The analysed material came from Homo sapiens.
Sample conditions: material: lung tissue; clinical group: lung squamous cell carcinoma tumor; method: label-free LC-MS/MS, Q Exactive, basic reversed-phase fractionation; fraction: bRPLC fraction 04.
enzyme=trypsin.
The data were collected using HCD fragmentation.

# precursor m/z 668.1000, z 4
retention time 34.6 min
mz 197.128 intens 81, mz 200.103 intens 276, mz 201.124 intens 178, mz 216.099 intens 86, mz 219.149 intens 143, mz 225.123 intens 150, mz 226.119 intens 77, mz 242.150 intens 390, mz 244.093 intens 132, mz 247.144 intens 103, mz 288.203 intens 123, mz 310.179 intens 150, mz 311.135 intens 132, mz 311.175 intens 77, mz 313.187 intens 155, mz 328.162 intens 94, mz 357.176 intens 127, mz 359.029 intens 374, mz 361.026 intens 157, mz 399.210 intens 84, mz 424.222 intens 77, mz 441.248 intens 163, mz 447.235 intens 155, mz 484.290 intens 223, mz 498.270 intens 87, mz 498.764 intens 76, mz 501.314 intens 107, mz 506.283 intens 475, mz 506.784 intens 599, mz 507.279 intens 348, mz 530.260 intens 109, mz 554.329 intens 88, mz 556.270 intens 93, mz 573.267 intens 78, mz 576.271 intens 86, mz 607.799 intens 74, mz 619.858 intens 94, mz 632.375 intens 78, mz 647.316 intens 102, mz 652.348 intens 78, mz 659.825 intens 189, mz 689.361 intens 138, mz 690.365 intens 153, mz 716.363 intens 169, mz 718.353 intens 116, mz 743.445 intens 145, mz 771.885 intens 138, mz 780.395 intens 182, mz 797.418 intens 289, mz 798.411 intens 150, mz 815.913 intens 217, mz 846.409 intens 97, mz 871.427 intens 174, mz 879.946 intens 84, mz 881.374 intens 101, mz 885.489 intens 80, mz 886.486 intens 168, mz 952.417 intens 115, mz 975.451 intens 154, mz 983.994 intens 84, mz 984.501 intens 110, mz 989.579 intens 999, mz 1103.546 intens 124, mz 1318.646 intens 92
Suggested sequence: LQAQLNELQAQLSQKEQAAEHYK at M+1 (prob. 0.90)
Explained intensity: 36% | Cleavages seen: 18 of 22 | Protein: Nuclear mitotic apparatus protein 1 (NUMA1, Q14980) | Residues: 1589-1611
What each peak is: 242.150 (b2), 797.418 (b7), 815.913 (y14++), 659.825 (y11++), 780.395 (y13++), 871.427 (y15-NH3++), 716.363 (y12++), 441.248 (b4), 447.235 (y3), 313.187 (b3), 975.451 (y8), 225.123 (b2-NH3), 310.179 (y2), 771.885 (y13-NH3++), 357.176 (int LNE), 1103.546 (y9), 718.353 (y6), 647.316 (y5), 846.409 (y7), 328.162 (int QAQ), 1318.646 (y11), 554.329 (b5), 576.271 (y4), 879.946 (y15++), 424.222 (b4-NH3), 607.799 (y10-NH3++)